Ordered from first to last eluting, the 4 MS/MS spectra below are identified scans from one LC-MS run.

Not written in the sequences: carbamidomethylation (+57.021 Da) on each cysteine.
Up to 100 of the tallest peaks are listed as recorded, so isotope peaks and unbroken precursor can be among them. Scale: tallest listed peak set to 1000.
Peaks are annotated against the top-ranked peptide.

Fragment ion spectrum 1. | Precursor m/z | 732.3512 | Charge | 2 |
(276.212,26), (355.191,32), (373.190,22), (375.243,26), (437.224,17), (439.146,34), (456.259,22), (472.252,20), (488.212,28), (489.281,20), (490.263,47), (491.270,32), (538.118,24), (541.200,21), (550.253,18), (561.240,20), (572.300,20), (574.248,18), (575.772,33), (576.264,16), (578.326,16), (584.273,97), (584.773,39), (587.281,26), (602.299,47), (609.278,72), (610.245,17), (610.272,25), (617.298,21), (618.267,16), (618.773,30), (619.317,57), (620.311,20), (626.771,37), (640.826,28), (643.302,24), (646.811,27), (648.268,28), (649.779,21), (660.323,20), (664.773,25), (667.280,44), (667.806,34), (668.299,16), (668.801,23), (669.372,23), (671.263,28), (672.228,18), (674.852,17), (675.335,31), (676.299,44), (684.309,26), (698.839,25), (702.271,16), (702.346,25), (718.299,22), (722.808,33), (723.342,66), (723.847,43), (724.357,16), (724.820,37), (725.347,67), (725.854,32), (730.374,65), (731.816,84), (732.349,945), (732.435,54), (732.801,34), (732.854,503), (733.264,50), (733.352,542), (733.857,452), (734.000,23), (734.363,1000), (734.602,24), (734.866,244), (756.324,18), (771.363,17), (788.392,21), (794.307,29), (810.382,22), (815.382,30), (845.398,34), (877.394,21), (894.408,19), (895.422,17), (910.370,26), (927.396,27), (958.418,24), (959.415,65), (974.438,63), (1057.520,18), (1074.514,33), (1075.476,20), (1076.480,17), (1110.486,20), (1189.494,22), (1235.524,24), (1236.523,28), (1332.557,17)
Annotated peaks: 373.19: b3-H2O; 472.25: b4-H2O; 490.26: b4; 491.27: b4 iso1; 619.32: b5; 674.85: y11++; 723.34: precursor-H2O++; 723.85: precursor-H2O++ iso1; 730.37: y6; 732.35: precursor++; 732.85: precursor++ iso1; 733.35: precursor++ iso2; 733.86: precursor++ iso3; 845.40: y7; 974.44: y8; 1189.49: b10
Shortlist:
  DFKVEDPNEDKK (0.90)
Molecular formula: C63H98N16O24
Bonds covered: 5 of 11
Order not fixed by the main ion series: F2-V4, P7-D10

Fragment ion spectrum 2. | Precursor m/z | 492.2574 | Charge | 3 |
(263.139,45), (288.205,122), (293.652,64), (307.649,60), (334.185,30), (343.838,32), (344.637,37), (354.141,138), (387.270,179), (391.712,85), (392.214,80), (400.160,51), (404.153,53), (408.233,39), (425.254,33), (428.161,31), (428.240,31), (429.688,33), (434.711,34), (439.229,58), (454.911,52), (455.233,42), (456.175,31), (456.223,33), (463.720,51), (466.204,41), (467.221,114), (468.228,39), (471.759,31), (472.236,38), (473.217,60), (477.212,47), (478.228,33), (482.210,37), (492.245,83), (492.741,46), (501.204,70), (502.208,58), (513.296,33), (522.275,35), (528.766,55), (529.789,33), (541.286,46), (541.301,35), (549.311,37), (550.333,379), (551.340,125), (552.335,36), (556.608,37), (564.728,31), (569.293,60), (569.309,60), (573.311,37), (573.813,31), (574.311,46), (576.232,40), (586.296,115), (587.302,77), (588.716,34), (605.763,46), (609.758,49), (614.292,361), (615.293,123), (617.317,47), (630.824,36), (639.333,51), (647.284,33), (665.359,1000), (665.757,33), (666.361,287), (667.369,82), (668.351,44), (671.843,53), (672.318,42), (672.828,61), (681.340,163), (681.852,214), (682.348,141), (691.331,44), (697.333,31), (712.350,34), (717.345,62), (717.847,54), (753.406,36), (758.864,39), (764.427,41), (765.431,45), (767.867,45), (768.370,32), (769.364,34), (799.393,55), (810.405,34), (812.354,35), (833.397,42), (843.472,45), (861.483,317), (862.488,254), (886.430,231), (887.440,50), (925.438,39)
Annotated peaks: 263.14: int(YV); 288.21: y2; 307.65: b5++; 354.14: int(TDH); 387.27: y3; 400.16: int(DHF); 439.23: a4; 467.22: b4; 468.23: b4 iso1; 501.20: int(TDHF); 550.33: y4; 551.34: y4 iso1; 573.31: y9++; 573.81: y9++ iso1; 586.30: a5; 587.30: a5 iso1; 614.29: b5; 615.29: b5 iso1; 630.82: y10++; 665.36: y5; 666.36: y5 iso1; 667.37: y5 iso2; 672.83: y11-NH3++; 681.34: y11++; 764.43: y6; 810.41: b7; 843.47: y7-H2O; 861.48: y7; 862.49: y7 iso1; 925.44: b8
Shortlist:
  LTDHFPVDYVLR (0.99)
Molecular formula: C69H103N17O19
Bonds covered: 10 of 11
Order not fixed by the main ion series: L11-R12

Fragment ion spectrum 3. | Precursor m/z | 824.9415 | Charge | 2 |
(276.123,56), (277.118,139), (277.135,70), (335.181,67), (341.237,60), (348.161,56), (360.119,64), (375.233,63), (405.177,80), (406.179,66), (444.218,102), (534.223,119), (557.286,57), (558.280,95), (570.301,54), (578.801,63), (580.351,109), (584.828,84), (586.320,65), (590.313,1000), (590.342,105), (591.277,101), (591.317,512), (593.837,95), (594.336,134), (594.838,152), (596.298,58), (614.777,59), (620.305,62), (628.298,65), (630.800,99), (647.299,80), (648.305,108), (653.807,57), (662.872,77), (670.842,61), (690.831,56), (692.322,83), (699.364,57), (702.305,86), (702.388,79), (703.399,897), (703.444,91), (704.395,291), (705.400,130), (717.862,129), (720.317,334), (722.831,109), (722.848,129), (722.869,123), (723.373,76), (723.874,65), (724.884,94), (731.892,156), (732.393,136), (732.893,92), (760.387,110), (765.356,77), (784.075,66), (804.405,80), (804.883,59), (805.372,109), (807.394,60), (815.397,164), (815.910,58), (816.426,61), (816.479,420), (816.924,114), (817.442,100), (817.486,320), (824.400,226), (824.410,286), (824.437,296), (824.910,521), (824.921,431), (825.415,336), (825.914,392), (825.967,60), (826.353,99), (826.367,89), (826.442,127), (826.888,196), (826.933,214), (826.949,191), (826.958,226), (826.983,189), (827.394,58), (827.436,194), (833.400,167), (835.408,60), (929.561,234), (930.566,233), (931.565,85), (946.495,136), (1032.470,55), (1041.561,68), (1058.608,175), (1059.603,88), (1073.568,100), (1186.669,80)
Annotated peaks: 405.18: int(FEQ); 534.22: int(FEQE); 584.83: y10-H2O++; 590.31: y5; 591.28: b5; 591.32: y5 iso1; 593.84: y10++; 594.34: y10++ iso1; 594.84: y10++ iso2; 692.32: a6; 702.31: b6-H2O; 703.40: y6; 720.32: b6; 731.89: y12++; 732.39: y12++ iso1; 732.89: y12++ iso2; 815.40: b7-H2O; 816.43: precursor-NH3++; 816.48: y7; 816.92: precursor-NH3++ iso1; 817.49: y7 iso1; 833.40: b7; 929.56: y8; 930.57: y8 iso1; 931.57: y8 iso2; 946.50: b8; 1041.56: b9-H2O; 1058.61: y9; 1059.60: y9 iso1; 1186.67: y10
Shortlist:
  SVFEQELLISQDLK (0.99)
Molecular formula: C74H121N17O25
Bonds covered: 7 of 13
Order not fixed by the main ion series: S1-V2, F3-E4, S10-K14

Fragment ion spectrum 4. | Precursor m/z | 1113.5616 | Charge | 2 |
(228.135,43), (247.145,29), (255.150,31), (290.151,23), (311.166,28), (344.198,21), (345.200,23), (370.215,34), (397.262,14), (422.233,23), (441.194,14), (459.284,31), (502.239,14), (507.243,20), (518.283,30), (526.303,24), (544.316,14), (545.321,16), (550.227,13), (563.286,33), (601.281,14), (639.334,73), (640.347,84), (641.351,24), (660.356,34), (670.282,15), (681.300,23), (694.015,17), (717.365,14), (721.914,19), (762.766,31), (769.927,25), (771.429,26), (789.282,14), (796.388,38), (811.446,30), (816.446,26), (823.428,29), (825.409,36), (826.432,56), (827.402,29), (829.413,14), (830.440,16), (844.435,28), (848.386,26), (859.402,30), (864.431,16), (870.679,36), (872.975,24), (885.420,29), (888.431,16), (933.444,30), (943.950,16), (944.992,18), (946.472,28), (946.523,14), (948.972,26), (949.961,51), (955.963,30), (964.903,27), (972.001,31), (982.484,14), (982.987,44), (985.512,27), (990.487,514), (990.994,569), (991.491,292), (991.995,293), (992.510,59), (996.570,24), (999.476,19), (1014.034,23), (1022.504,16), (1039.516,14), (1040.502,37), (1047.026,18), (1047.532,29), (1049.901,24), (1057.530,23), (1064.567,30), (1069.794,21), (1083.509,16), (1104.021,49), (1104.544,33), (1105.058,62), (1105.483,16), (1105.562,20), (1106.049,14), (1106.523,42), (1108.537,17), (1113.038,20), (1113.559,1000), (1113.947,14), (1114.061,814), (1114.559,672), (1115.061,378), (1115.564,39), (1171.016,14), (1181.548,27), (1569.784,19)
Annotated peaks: 247.15: b2; 344.20: b3; 526.30: b5-H2O; 544.32: b5; 639.33: y5; 640.35: b6-H2O; 641.35: b6-H2O iso1; 825.41: y6; 826.43: b7-H2O; 827.40: b7-NH3; 844.44: b7; 885.42: y14++; 933.44: y15-NH3++; 990.49: y16++; 990.99: y16++ iso1; 991.49: y16++ iso2; 992.00: y16++ iso3; 1039.52: y8; 1104.54: precursor-H2O++; 1105.06: precursor-NH3++; 1105.56: precursor-NH3++ iso1; 1113.56: precursor++; 1114.06: precursor++ iso1; 1114.56: precursor++ iso2; 1115.06: precursor++ iso3; 1569.78: b13-H2O
Shortlist:
  VFPISNWTELDVWSYIEK (0.99)
Molecular formula: C107H152N22O30
Bonds covered: 8 of 17
Order not fixed by the main ion series: V1-F2, N6-W7, T8-L10, D11-V12, S14-K18

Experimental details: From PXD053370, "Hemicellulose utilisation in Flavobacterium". The sample analysed here came from Flavobacterium sp. F52. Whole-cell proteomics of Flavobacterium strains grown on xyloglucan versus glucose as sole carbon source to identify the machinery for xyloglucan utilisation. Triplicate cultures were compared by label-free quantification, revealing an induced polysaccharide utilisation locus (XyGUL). Cultures harvested at mid-late growth, lysed by boiling in LDS buffer, single SDS-PAGE gel band excised, reduced/alkylated, trypsin digested; nanoLC-ESI-MS/MS on Orbitrap Fusion, 60 min gradient, 25 cm column; MaxQuant LFQ. The sample was digested using trypsin. The mass spectrometer used for acquisition was Orbitrap Fusion.